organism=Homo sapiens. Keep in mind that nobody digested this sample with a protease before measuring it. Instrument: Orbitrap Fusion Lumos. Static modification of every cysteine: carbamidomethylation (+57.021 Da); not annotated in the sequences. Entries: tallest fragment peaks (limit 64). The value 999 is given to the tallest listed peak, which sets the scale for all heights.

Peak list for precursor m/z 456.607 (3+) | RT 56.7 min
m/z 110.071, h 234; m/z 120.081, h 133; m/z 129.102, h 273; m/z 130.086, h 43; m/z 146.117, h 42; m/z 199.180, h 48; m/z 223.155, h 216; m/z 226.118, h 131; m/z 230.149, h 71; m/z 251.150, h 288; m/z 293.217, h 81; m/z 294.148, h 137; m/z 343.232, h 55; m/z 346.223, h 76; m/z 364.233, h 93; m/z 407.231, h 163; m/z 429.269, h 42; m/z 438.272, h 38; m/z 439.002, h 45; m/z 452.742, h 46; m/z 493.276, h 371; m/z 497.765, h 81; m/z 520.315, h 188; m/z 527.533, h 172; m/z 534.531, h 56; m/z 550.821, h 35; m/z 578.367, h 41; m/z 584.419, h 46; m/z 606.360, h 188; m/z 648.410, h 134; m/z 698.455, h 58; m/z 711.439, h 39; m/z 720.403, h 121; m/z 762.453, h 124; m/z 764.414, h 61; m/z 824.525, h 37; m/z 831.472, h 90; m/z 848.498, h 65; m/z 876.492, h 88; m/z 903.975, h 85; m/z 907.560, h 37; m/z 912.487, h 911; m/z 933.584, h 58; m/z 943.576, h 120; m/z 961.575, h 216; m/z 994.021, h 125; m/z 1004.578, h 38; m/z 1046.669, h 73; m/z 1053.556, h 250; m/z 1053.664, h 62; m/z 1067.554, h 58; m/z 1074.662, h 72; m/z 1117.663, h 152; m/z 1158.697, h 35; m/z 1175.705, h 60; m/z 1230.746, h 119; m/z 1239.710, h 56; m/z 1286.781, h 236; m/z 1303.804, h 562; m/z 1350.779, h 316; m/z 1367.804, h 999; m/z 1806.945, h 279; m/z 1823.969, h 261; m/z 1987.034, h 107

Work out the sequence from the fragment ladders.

In neutral form, the 3+ precursor at m/z 456.607 has a mass of 1366.799 Da.

y-ion series, C-terminus onward, starting at 19.018 (water plus a proton):
y2 294.148: +275.130 = possibly F + Q, or K + M(+15.99)
y3 407.231: +113.083 = L/I
y4 520.315: +113.084 = L/I
y5 648.410: +128.095 = K
y6 762.453: +114.043 = N
y8 1004.578: +242.125 = possibly E + L/I, or K + N
y9 1117.663: +113.085 = L/I
y10 1230.746: +113.083 = L/I
From the last y ion to the whole peptide (MH+): 137.06 = H

Reading from the N-terminal end, the b series starts at a proton (1.007):
b2 251.150: +250.143 = possibly H + L/I
b3 364.233: +113.083 = L/I
b4 493.276: +129.043 = E
b5 606.360: +113.084 = L/I
b6 720.403: +114.043 = N
b7 848.498: +128.095 = K
b8 961.575: +113.077 = L/I
b9 1074.662: +113.087 = L/I
What is left from the last b ion to MH+ less water: 275.13 = possibly F + Q, or K + M(+15.99)

Putting the steps together: HLLELNKLL<275.130>. This is not a full sequence. L = Leu or Ile.

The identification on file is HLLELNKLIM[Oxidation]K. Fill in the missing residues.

M[Oxidation]K weighs 275.130, for the gap of 275.130.
The whole peptide comes to 1366.801 Da, against 1366.799 measured.

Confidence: 0.99
Identified fragments:
110.071  immonium H
129.102  y1-H2O
130.086  y1-NH3
223.155  a2
230.149  y2-CH4SO
251.150  b2
294.148  y2
343.232  y3-CH4SO
346.223  b3-H2O
364.233  b3
407.231  y3
438.272  y7^2+
493.276  b4
520.315  y4
550.821  y9-NH3^2+
578.367  a5
606.360  b5
648.410  y5
698.455  y6-CH4SO
720.403  b6
762.453  y6
831.472  b7-NH3
848.498  b7
933.584  a8
943.576  b8-H2O
961.575  b8
1004.578  y8
1046.669  a9
1053.664  y9-CH4SO
1074.662  b9
1117.663  y9
1230.746  y10
1367.804  prec